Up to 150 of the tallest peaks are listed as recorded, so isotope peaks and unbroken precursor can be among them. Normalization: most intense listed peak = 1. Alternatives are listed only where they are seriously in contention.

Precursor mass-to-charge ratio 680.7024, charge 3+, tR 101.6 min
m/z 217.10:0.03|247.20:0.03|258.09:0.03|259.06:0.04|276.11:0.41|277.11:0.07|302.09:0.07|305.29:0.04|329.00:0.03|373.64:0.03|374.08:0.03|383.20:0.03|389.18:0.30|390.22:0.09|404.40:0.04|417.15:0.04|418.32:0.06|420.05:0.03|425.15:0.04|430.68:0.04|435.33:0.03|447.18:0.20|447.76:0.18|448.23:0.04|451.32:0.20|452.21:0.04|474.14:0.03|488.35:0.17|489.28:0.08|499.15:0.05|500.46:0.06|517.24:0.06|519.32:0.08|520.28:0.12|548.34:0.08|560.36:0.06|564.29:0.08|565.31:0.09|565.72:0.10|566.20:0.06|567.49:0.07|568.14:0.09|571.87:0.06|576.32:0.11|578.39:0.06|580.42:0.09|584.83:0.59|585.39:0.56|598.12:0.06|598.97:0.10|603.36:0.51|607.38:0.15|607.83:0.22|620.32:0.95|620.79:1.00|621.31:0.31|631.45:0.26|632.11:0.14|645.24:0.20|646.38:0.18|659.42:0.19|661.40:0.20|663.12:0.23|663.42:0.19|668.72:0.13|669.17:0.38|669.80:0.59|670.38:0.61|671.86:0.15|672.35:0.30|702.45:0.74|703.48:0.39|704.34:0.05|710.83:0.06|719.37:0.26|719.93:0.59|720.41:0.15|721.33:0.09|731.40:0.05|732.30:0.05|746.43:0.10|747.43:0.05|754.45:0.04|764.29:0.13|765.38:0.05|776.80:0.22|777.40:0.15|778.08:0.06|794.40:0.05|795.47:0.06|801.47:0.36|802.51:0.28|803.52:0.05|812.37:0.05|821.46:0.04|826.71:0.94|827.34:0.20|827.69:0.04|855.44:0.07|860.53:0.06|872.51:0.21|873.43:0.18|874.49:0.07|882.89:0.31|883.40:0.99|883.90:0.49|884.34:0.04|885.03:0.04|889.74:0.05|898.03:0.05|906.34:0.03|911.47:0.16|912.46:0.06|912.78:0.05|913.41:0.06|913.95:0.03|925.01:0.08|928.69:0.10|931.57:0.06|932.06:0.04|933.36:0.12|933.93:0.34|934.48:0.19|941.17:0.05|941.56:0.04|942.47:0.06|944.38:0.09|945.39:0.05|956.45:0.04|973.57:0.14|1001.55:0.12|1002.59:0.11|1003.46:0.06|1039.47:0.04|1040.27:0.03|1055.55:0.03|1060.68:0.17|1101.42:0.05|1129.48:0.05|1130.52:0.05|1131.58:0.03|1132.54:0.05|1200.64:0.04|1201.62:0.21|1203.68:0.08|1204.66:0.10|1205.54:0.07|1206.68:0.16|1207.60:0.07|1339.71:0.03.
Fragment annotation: [(276.11, "y2 +TR"), (389.18, "y3 +L"), (488.35, "y4 +V"), (603.36, "y5 +D"), (702.45, "y6 +V"), (801.47, "y7 +V"), (872.51, "y8 +A"), (1001.55, "y9 +E"), (565.31, "y10++ +Q"), (519.32, "b2 +[+304.2071]-DV"), (764.29, "b5 +SAS"), (911.47, "b6 +F"), (1039.47, "b7 +Q"), (584.83, "b8++ +E"), (620.79, "b9++ +A"), (669.80, "b10++ +V"), (719.37, "b11++ +V"), (776.80, "b12++ +D"), (826.71, "b13++ +V"), (883.40, "b14++ +L"), (933.93, "b15++ +T"), (659.42, "b4-H2O"), (746.43, "b5-H2O"), (578.39, "a3"), (390.22, "y3 M+1"), (703.48, "y6 M+1"), (747.43, "b5-H2O M+1"), (765.38, "b5 M+1"), (912.46, "b6 M+1"), (1040.27, "b7 M+1")]
Suggested sequence: [+304.2071]-DVSASFQEAVVDVLTR
Match confidence: 99%
Modified residues: a TMTpro tag on the N-terminus | Error: -0.3 ppm | Backbone bonds with an ion: 12 of 15 | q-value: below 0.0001 | Protein's organism: Streptomyces formicae | Precursor neutral mass: 2039.085 Da | Residues the ladder does not order: D1-V2, S3-S5

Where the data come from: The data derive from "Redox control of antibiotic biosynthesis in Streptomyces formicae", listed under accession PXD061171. The biological source of the sample is Streptomyces formicae. The sample: material: whole-cell biomass; medium: SFM agar; time: 5 days growth. Digest: trypsin. Fragment spectra were generated by CID and measured on Orbitrap Eclipse. Fragment masses are of low resolution, good to about 0.5 m/z.